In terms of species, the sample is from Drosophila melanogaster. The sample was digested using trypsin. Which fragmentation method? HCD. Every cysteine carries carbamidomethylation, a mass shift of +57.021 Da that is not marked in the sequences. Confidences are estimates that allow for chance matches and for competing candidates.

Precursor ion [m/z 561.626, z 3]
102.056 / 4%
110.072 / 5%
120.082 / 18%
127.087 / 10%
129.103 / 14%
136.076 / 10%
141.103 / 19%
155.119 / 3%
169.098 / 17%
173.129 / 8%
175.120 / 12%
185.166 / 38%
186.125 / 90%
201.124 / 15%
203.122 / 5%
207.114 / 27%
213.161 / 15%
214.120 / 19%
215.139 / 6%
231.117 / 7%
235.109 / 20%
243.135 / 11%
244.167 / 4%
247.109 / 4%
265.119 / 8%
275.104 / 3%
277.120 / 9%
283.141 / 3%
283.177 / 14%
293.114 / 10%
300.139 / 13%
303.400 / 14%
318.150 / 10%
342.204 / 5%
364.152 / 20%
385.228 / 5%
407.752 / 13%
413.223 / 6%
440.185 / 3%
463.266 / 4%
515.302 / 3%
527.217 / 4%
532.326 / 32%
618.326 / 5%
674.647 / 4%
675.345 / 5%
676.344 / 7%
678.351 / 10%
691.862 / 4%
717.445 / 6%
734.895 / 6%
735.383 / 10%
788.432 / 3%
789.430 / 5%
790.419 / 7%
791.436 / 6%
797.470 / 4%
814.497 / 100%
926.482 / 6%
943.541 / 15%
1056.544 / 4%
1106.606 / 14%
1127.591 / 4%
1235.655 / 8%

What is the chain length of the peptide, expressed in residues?
It has 14 residues.

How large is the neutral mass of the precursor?
The neutral mass is 1681.856 Da, from (m/z − 1.00728) × 3.

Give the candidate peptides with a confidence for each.
  NVSFEYEPGKPIFR	0.99

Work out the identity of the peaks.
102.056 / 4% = immonium E
110.072 / 5% = none
120.082 / 18% = immonium F
127.087 / 10% = none
129.103 / 14% = none
136.076 / 10% = immonium Y
141.103 / 19% = none
155.119 / 3% = none
169.098 / 17% = none
173.129 / 8% = none
175.120 / 12% = y1
185.166 / 38% = none
186.125 / 90% = a2
201.124 / 15% = none
203.122 / 5% = none
207.114 / 27% = internal SF-CO
213.161 / 15% = none
214.120 / 19% = b2
215.139 / 6% = none
231.117 / 7% = none
235.109 / 20% = internal SF
243.135 / 11% = none
244.167 / 4% = none
247.109 / 4% = none
265.119 / 8% = internal EY-CO
275.104 / 3% = internal EY-H2O
277.120 / 9% = internal FE
283.141 / 3% = b3-H2O
283.177 / 14% = internal PGK
293.114 / 10% = internal EY
300.139 / 13% = none
303.400 / 14% = none
318.150 / 10% = none
342.204 / 5% = none
364.152 / 20% = internal SFE
385.228 / 5% = none
407.752 / 13% = y7²⁺
413.223 / 6% = none
440.185 / 3% = internal FEY
463.266 / 4% = y8-H2O²⁺
515.302 / 3% = y4-NH3
527.217 / 4% = internal SFEY
532.326 / 32% = y4
618.326 / 5% = y10²⁺
674.647 / 4% = none
675.345 / 5% = none
676.344 / 7% = none
678.351 / 10% = none
691.862 / 4% = y11²⁺
717.445 / 6% = y6
734.895 / 6% = none
735.383 / 10% = y12²⁺
788.432 / 3% = none
789.430 / 5% = none
790.419 / 7% = none
791.436 / 6% = none
797.470 / 4% = y7-NH3
814.497 / 100% = y7
926.482 / 6% = none
943.541 / 15% = y8
1056.544 / 4% = none
1106.606 / 14% = y9
1127.591 / 4% = none
1235.655 / 8% = y10

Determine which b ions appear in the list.
b2.